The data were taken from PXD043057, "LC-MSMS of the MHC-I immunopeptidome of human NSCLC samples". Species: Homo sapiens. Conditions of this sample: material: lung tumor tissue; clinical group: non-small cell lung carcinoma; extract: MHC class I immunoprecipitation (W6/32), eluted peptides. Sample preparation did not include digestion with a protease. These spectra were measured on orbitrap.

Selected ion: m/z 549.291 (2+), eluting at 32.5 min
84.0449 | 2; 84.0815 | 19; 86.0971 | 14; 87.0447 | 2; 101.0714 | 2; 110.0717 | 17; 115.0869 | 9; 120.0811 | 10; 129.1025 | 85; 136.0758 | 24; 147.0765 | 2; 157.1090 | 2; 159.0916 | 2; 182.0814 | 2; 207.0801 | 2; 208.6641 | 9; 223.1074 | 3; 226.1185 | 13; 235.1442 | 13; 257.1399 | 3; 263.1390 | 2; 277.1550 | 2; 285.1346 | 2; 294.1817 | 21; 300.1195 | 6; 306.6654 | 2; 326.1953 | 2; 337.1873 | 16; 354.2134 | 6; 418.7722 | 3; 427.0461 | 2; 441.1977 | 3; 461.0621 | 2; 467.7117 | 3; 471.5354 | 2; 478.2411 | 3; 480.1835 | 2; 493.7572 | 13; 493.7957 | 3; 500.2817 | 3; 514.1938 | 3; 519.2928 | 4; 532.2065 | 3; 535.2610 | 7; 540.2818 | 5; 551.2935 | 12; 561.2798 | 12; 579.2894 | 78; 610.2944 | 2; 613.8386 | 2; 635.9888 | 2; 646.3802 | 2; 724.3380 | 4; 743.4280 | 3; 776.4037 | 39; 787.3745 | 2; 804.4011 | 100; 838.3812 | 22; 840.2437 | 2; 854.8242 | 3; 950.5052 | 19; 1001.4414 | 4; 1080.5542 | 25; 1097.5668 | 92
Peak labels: Imm-Q-NH3 at 84.04, Imm-K-NH3 at 84.08, Imm-Q at 101.07, Imm-F at 120.08, Imm-Y at 136.08, y_2-NH3 at 277.16, y_2 at 294.18, internal PQK at 354.21, b_4 at 478.24, y_4 at 519.29, p-H2O++ at 540.28, a_5 at 551.29, b_5-H2O at 561.28, b_5 at 579.29, a_7 at 776.40, b_7-NH3 at 787.37, b_7 at 804.40
What it could be: {"RYASTPQKF": 0.90}
Mods: none | Formula: C50H76N14O14 | Monoisotopic mass: 1096.5665 Da | Explained intensity: 44% | Bond coverage: 3 of 8 | Protein match: [Pyruvate dehydrogenase [acetyl-transferring]]-phosphatase 1, mitochondrial (PDP1, Q9P0J1) | Species: Homo sapiens | Order not shown by the fragments: R1-S4, P6-Q7, K8-F9